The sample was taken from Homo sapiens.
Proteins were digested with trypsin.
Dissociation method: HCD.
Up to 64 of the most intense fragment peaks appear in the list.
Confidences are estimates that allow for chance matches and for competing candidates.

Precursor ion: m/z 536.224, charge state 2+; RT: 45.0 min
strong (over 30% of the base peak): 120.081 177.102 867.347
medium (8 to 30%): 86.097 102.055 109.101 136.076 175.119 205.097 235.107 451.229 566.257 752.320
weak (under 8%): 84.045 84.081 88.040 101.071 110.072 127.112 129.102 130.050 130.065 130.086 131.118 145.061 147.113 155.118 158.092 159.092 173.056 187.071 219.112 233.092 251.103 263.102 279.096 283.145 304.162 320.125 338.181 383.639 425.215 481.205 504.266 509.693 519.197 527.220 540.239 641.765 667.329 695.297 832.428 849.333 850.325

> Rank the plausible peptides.
1) GFN(deam)GEDFER [high]

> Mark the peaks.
{"175.119": "y1", "304.162": "y2", "451.229": "y3", "566.257": "y4", "695.297": "y5", "752.320": "y6", "867.347": "y7", "205.097": "b2", "320.125": "b3", "158.092": "y1-NH3", "849.333": "y7-H2O", "850.325": "y7-NH3", "177.102": "a2", "527.220": "parent-H2O 2+", "145.061": "int(N(deam)G-CO)", "173.056": "int(N(deam)G)", "187.071": "int(GE)", "235.107": "int(FN(deam)-CO)", "263.102": "int(FN(deam))", "84.045": "immonium E-H2O", "88.040": "immonium D", "102.055": "immonium E", "120.081": "immonium F"}